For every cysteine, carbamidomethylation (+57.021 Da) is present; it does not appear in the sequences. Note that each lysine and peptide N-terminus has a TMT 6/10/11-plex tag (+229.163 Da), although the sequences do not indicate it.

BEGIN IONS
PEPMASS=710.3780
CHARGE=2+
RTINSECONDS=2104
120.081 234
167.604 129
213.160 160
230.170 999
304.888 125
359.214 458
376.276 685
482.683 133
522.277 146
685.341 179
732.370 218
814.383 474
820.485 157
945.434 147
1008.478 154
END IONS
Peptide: EYYEMVK
Estimated probability: 99%
Calculated mass: 1418.7521 Da
Intensity explained: 67%
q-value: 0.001
Measured neutral mass: 1418.741 Da
Peptide ends: one end was not made by the enzyme
Stretches of unproven order: M5-V6
Identified fragments:
intact tag: 230.170
y(1): 376.276
b(4): 814.383
b(1): 359.214
b(3): 685.341
b(2): 522.277

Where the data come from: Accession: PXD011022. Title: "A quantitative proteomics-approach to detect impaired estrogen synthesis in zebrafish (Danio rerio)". Sample: Danio rerio. Sample conditions: material: liver; time: 21 days exposure. The proteins were cleaved with trypsin. The experiment used Q Exactive as its mass spectrometer.